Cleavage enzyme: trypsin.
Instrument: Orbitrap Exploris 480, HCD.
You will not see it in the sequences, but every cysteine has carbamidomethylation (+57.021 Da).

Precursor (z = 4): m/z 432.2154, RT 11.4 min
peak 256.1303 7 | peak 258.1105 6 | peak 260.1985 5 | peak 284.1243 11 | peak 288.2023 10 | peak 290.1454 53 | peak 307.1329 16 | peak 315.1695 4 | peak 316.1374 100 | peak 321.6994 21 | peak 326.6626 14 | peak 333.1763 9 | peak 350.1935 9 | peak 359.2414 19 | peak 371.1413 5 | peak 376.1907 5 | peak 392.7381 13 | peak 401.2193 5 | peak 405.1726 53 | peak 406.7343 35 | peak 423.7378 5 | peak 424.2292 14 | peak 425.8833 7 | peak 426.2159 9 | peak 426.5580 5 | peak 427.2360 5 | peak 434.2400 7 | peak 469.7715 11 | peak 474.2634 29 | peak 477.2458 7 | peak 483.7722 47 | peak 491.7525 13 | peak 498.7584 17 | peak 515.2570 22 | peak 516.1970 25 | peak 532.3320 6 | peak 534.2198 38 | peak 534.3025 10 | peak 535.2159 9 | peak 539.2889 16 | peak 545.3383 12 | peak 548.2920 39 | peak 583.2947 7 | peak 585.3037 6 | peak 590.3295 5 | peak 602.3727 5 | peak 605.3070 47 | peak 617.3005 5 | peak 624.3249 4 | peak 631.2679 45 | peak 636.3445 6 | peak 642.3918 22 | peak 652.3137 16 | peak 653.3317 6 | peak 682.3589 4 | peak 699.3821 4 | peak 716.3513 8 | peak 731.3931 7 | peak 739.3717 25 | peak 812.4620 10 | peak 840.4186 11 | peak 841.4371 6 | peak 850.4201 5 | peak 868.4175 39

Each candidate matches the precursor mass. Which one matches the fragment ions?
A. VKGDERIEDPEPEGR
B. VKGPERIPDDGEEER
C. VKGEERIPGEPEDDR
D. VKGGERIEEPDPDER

C, that is, VKGEERIPGEPEDDR. Matched b and y ions: 0 for A, 0 for B, 11 for C and 3 for D.

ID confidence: very strong
Peak identities: y2 +DR 290.1454, y3 +D 405.1726, y4 +E 534.2198, y5 +P 631.2679, y5++ 316.1374, b6 699.3821, b6++ 350.1935, b7 +I 812.4620, b7++ 406.7343, b9++ +PG 483.7722, b10++ +E 548.2920, y5-H2O++ 307.1329, b10-H2O++ 539.2889, int PGE 284.1243
Further peaks fit a co-eluting peptide: RAASEHPASVLR/3 at m/z 431.90, with y2 288.2023, b5 515.2570, y5 545.3383, y6 642.3918, b6 652.3137